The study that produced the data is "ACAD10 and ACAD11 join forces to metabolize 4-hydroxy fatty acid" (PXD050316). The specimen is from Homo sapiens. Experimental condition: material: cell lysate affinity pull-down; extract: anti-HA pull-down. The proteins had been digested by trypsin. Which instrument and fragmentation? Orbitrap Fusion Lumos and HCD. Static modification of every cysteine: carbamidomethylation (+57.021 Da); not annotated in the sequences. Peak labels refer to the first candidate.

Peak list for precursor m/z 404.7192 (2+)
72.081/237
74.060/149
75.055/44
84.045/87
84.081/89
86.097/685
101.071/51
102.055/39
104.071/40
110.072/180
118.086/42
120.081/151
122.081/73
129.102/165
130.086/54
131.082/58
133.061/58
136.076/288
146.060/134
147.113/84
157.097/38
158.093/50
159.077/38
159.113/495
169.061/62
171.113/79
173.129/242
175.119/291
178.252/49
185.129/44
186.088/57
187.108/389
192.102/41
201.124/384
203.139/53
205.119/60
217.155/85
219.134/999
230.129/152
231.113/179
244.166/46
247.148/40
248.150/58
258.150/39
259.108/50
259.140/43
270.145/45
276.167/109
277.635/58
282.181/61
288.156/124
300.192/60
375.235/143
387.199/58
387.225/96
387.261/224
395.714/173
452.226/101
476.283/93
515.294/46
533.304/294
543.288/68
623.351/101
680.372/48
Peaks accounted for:
175.119	y1
276.167	y2
375.235	y3
476.283	y4
533.304	y5
680.372	y6
158.093	y1-NH3
259.140	y2-NH3
230.129	y4-NH3++
515.294	y5-H2O
258.150	y5-H2O++
259.108	b2-NH3
101.071	a1
395.714	precursor-H2O++
72.081	V immonium
74.060	T immonium
84.045	Q-NH3 immonium
120.081	F immonium
Possible peptides: {"QFGTVTR": "99%"}
Elemental formula: C35H57N11O11
Calculated mass: 807.4239 Da
Mass error: -0.1 ppm
Bonds covered: 6 of 6
Protein: MKI67 FHA domain-interacting nucleolar phosphoprotein (NIFK, Q9BYG3)
Position in protein: 67-73
Neutral mass: 807.424 Da
Termini: one end was not made by the enzyme
Stretches of unproven order: none